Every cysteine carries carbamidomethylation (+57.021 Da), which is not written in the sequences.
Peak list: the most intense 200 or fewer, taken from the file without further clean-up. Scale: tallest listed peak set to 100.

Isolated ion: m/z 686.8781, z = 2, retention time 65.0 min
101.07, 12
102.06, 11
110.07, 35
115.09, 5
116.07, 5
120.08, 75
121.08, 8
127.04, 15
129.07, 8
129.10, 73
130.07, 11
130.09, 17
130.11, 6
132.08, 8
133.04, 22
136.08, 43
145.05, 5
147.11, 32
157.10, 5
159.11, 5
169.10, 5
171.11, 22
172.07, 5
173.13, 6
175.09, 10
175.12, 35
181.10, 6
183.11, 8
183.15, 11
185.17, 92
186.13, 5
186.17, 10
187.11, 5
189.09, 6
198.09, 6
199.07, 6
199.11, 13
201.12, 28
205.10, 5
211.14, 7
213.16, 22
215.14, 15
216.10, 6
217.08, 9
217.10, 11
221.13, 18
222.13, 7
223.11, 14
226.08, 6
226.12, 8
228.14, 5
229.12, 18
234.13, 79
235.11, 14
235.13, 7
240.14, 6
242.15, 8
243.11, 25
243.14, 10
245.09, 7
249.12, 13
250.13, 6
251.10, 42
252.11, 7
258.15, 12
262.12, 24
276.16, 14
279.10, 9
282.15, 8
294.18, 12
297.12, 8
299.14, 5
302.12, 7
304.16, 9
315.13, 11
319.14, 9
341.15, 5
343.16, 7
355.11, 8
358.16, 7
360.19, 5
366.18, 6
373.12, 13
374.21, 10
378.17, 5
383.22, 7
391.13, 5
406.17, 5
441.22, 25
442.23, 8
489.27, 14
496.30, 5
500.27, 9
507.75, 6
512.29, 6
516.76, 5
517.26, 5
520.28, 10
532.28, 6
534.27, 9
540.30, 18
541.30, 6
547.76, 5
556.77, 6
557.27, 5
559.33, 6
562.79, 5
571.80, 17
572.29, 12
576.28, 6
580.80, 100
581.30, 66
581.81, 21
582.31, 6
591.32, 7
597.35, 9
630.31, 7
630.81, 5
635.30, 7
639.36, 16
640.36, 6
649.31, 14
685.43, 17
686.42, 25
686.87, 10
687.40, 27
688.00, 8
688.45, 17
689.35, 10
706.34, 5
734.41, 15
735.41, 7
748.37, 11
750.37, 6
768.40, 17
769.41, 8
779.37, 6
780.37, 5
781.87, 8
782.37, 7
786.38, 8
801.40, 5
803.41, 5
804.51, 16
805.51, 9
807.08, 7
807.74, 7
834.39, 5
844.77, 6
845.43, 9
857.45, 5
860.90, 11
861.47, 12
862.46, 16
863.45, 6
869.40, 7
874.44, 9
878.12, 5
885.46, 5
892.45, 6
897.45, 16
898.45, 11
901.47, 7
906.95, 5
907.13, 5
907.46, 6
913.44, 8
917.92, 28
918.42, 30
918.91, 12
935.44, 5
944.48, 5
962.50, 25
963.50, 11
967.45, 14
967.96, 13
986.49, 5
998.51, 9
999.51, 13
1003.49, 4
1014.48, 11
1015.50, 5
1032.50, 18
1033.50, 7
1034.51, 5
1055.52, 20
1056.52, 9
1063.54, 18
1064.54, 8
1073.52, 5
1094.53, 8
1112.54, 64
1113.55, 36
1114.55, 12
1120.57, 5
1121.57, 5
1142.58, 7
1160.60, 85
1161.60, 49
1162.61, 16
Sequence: VIPTTLVDHVEK with a sodium ion in place of a proton (+21.982 Da); the site is not settled
Estimated probability: 90%
Organism: Candida albicans
Neutral mass: 1371.742 Da
Peak assignments:
580.80 y10++
185.17 a2+
1160.60 y10+
129.10 y1-H2O+
581.30 y10++ isotope
1161.60 y10+ isotope
110.07 immonium H
147.11 y1+
962.50 y8+
213.16 b2+
581.81 y10++ 2nd isotope
540.30 b10-H2O++
1063.54 y9+
130.09 y1-NH3+
571.80 y10-H2O++
1162.61 y10+ 2nd isotope
276.16 y2+
258.15 y2-H2O+
861.47 b8+
102.06 immonium E
748.37 y6+
963.50 y8+ isotope
186.17 a2+ isotope
1064.54 y9+ isotope
1142.58 y10-H2O+
532.28 y9++
130.11 y1-H2O+ isotope
582.31 y10++ 3rd isotope
512.29 y4+
944.48 y8-H2O+

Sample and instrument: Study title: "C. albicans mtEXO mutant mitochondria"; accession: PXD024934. The sample analysed here came from Candida albicans. Conditions of this sample: material: isolated mitochondria; extract: FASP trypsin digest. Peptides were generated by digestion with trypsin. Fragment spectra were generated by HCD and measured on LTQ Orbitrap Elite.